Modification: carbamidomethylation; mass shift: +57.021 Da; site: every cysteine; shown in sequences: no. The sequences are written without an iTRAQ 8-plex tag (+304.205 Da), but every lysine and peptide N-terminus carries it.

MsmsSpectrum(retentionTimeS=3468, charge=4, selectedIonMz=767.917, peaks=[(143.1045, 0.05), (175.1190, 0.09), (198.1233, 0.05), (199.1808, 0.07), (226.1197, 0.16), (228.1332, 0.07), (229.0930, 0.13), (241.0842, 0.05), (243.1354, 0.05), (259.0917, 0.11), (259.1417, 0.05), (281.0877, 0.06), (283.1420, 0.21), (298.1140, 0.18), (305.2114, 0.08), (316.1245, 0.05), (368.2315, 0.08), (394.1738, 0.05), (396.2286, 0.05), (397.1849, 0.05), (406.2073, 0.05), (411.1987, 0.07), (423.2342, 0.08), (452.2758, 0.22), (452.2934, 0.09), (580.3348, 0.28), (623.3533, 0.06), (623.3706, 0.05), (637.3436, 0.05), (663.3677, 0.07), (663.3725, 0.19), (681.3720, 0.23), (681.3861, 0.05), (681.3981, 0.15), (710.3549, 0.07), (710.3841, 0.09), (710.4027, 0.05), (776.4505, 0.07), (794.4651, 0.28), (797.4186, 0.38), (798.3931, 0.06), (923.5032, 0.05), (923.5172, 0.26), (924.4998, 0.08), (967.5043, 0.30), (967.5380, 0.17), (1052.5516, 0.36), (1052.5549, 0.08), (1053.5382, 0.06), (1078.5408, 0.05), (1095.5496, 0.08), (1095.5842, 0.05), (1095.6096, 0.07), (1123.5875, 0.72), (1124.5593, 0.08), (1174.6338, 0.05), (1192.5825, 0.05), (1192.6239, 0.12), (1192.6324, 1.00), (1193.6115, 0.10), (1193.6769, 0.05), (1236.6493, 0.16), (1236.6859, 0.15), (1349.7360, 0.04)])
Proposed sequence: FQTLEEAIILNNSVPQGLSSSIFTR
Certainty: 0.99
PTMs: only the fixed ones
Chemical formula: C130[13C]7H222N35[15N]O43
Calculated monoisotopic mass: 3067.6497 Da
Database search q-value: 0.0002
Observed mass: 3067.639 Da
Order not shown by the fragments: L10-V14, G17-L18, S21-I22, F23-T24
Fragment matches:
y1 175.1190
int PQ-CO 198.1233
int PQ 226.1197
int LN 228.1332
int NN 229.0930
int LE 243.1354
int EE 259.0917
y2-NH3 259.1417
int PQG 283.1420
int NNS-H2O 298.1140
tag ion 305.2114
int NNS 316.1245
y3-NH3 406.2073
y3 423.2342
b1 452.2758
b2 580.3348
y5 623.3533
y12-H2O 2+ 637.3436
b3-H2O 663.3725
b3 681.3861
y6 710.3841
b4-H2O 776.4505
b4 794.4651
y7 797.4186
b5 923.5172
y9 967.5043
b6 1052.5549
y10-NH3 1078.5408
y10 1095.5842
b7 1123.5875
y11-H2O 1174.6338
y11 1192.6324
y23-NH3 2+ 1236.6493
b8 1236.6859
b9 1349.7360

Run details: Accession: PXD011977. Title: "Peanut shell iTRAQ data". In terms of species, the sample is from Arachis hypogaea. Conditions of this sample: run type: fraction series; material: shell; extract: high-pH reversed-phase peptide fraction; itraq channels: mixed treatment conditions. Enzymatic digestion was performed using trypsin. These spectra were measured on TripleTOF 5600.